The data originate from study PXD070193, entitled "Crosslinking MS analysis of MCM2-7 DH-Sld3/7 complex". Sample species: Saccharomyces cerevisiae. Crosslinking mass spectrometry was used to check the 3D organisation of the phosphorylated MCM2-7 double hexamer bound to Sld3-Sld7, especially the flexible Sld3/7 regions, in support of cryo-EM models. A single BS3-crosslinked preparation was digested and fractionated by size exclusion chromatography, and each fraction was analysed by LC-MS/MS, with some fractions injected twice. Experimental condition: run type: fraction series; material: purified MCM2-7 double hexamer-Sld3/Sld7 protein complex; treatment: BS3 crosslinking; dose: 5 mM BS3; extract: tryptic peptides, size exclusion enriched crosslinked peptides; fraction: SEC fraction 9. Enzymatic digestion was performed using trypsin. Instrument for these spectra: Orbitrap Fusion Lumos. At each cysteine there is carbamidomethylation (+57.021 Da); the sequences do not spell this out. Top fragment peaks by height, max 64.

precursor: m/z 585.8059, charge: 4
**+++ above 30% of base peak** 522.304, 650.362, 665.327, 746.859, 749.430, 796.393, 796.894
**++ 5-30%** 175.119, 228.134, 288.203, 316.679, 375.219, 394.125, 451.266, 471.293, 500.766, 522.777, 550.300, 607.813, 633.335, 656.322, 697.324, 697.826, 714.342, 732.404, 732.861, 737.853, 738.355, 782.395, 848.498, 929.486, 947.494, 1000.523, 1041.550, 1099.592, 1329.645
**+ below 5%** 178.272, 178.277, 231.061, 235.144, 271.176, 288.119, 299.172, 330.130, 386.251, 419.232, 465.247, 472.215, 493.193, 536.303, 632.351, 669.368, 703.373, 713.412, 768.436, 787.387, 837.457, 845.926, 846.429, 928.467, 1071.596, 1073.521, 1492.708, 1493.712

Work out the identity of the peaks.
y5	650.362
y6	749.430
y4	522.304
b12++	665.327
b13++	746.859
b14++ 13C	796.894
b14++	796.393
y3	451.266
b10++	550.300
b10	1099.592
b9++	500.766
y5-NH3	633.335
b9	1000.523
y1	175.119
b12	1329.645
internal VQ	228.134
y7	848.498
b8	929.486
internal N(deam)DY	394.125
y2	288.203
b12-H2O++	656.322
y6++	375.219
b13-H2O++ 13C	738.355
b11++	607.813
b13-H2O++	737.853
y6-NH3	732.404
b15++ 13C	846.429
internal VN(deam)D	330.130
internal VN(deam)DY	493.193
a10	1071.596
b14-H2O++	787.387
b6	713.412
internal SEA	288.119
internal N(deam)D	231.061
b15++	845.926
y2-NH3	271.176
b13 13C	1493.712
b3	386.251
b13	1492.708
b8++	465.247
internal VQA	299.172

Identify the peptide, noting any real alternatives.
TKRPVMSEAVN(deam)DYVVQAYIR, almost certain

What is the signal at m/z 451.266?
m/z 451.266 = y3; the last 3 residues (YIR), charge 1+.

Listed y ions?
y1, y2, y3, y4, y5, y6 and y7.

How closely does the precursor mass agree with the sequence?
We calculate m/z 585.8059, so the error is +0.1 ppm.